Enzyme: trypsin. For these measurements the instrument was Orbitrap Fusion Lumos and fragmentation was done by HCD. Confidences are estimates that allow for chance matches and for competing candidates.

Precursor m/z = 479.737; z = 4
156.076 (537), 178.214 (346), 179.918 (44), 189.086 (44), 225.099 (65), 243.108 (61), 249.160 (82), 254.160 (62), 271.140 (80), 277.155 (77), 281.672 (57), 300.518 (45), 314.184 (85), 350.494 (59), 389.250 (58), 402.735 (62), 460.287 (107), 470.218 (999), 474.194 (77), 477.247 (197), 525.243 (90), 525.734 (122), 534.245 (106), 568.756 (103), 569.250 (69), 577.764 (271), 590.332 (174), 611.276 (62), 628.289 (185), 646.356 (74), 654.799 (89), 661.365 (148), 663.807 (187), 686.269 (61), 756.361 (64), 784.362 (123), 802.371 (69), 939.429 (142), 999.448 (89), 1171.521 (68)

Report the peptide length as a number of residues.
Length: 17 residues.

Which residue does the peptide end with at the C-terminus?
H = histidine.

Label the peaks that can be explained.
156.076: y1, 243.108: y2, 474.194: y5, 686.269: y7, 939.429: y9, 470.218: y9++, 534.245: y10++, 577.764: y11++, 628.289: y12++, 663.807: y13++, 314.184: b2, 477.247: b3, 590.332: b4, 661.365: b5, 225.099: y2-H2O, 525.243: y10-H2O++, 525.734: y10-NH3++, 568.756: y11-H2O++, 569.250: y11-NH3++, 654.799: y13-H2O++, 189.086: internal TS, 249.160: internal YL-CO, 254.160: internal PR, 277.155: internal YL

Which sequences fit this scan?
  AK[GG]YLATSQPRPDSSGSH: secure, 99%

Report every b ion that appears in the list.
b2, b3, b4 and b5.

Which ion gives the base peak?
The annotation at m/z 470.218 is y9++, which stands for the last 9 residues (PRPDSSGSH), charge 2+.

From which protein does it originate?
Protein tweety homolog 3 (TTYH3, Q9C0H2), residues 507 to 523.